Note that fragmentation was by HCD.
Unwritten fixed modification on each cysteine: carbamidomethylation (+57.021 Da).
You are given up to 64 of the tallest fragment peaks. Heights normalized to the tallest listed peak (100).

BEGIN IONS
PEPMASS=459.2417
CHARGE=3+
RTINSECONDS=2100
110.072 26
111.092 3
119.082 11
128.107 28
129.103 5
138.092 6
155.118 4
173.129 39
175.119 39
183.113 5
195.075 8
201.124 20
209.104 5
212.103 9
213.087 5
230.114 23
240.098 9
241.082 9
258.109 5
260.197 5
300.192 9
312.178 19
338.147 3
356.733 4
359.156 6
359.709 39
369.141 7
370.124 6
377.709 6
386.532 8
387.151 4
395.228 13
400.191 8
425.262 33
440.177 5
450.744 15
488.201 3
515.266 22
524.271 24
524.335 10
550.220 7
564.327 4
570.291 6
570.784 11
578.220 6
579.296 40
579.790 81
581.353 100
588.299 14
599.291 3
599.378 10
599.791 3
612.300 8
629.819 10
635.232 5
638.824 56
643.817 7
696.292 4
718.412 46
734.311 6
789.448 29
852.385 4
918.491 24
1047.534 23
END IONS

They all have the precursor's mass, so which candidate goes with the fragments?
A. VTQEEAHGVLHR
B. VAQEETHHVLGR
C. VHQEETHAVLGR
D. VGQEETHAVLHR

Answer: A

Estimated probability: 99%
Peak labels:
y5 581.35
y10-17^2 579.79
y11^2 638.82
y6 718.41
y10-18^2 579.30
y6^2 359.71
y1 175.12
a2 173.13
y3 425.26
y7 789.45
Imm-H 110.07
y9^2 524.27
y8 918.49
y9 1047.53
int(TQ) 230.11
y9-18^2 515.27
b2 201.12
y2 312.18
y8-18^2 450.74
y10^2 588.30
y7^2 395.23
y4 524.34
y11-18^2 629.82
int(QE-18) 240.10
int(TQ-18) 212.10
int(QEE-18) 369.14
int(TQE) 359.16
int(AH) 209.10
b2-18 183.11
int(QE) 258.11
y5-17 564.33
b8 852.39
int(QEE) 387.15
int(EAH) 338.15
int(TQEE) 488.20